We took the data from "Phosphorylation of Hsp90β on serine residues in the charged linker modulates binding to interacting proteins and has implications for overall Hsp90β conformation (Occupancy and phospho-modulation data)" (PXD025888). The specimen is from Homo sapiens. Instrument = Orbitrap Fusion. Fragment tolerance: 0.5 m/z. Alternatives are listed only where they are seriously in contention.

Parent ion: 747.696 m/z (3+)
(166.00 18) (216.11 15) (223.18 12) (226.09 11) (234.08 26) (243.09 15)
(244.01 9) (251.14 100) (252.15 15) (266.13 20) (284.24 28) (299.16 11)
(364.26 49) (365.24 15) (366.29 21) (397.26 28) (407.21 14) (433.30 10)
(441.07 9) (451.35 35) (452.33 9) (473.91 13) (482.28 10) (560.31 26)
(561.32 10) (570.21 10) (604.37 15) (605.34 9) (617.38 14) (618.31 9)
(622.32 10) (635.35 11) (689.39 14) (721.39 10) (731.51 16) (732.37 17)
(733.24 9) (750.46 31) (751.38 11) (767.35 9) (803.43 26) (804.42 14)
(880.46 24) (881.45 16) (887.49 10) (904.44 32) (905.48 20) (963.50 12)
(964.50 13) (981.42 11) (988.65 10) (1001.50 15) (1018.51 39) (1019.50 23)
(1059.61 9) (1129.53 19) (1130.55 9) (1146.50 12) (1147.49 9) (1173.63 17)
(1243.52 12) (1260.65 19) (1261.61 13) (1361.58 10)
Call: LHISPSNMTNQNTNEYLEK(+8) [0.99]
Modifications: a heavy SILAC label on K19
Molecular formula: C88[13C]6H149N25[15N]2O34S
Peak identities:
(166.00 18) [n/a] (216.11 15) [n/a] (223.18 12) [a2] (226.09 11) [b4++] (234.08 26) [n/a] (243.09 15) [n/a]
(244.01 9) [n/a] (251.14 100) [b2] (252.15 15) [n/a] (266.13 20) [n/a] (284.24 28) [y2] (299.16 11) [n/a]
(364.26 49) [b3] (365.24 15) [b3 isotope] (366.29 21) [n/a] (397.26 28) [y3] (407.21 14) [n/a] (433.30 10) [b4-H2O]
(441.07 9) [n/a] (451.35 35) [b4] (452.33 9) [b4 isotope] (473.91 13) [n/a] (482.28 10) [b9-H2O++] (560.31 26) [y4]
(561.32 10) [y4 isotope] (570.21 10) [n/a] (604.37 15) [n/a] (605.34 9) [n/a] (617.38 14) [b6-H2O] (618.31 9) [n/a]
(622.32 10) [n/a] (635.35 11) [b6] (689.39 14) [y5] (721.39 10) [a7] (731.51 16) [n/a] (732.37 17) [b7-NH3]
(733.24 9) [b7-NH3 isotope] (750.46 31) [n/a] (751.38 11) [n/a] (767.35 9) [n/a] (803.43 26) [y6] (804.42 14) [y6 isotope]
(880.46 24) [b8] (881.45 16) [b8 isotope] (887.49 10) [n/a] (904.44 32) [y7] (905.48 20) [y7 isotope] (963.50 12) [b9-H2O]
(964.50 13) [n/a] (981.42 11) [b9] (988.65 10) [n/a] (1001.50 15) [y8-NH3] (1018.51 39) [y8] (1019.50 23) [y8 isotope]
(1059.61 9) [n/a] (1129.53 19) [y9-NH3] (1130.55 9) [y9-NH3 isotope] (1146.50 12) [y9] (1147.49 9) [y9 isotope] (1173.63 17) [n/a]
(1243.52 12) [n/a] (1260.65 19) [y10] (1261.61 13) [y10 isotope] (1361.58 10) [y11]